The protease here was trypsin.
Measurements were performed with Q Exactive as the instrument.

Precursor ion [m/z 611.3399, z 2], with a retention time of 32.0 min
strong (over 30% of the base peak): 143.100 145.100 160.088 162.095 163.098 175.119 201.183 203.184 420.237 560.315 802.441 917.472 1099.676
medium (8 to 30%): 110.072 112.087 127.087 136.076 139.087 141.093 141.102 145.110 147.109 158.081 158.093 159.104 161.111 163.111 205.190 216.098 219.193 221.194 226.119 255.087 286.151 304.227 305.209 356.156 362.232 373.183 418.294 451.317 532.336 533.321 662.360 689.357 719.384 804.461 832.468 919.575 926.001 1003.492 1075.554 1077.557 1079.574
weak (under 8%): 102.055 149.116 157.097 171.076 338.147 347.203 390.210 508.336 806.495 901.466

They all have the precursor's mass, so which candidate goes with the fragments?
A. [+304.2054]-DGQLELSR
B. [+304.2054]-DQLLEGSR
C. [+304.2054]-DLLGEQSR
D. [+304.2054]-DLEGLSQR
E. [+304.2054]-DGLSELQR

(D)
Matched b and y fragment ions: 3 for A, 3 for B, 7 for C, 10 for D and 3 for E.

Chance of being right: 0.99
Fragment assignments: immonium E at 102.055, immonium R-17 at 112.087, y1-17 at 158.093, y1 at 175.119, y2-17 at 286.151, y3-17 at 373.183, y3 at 390.210, b1 at 420.237, b2 at 533.321, y5 at 560.315, b3 at 662.360, y6 at 689.357, b4 at 719.384, y7 at 802.441, b5 at 832.468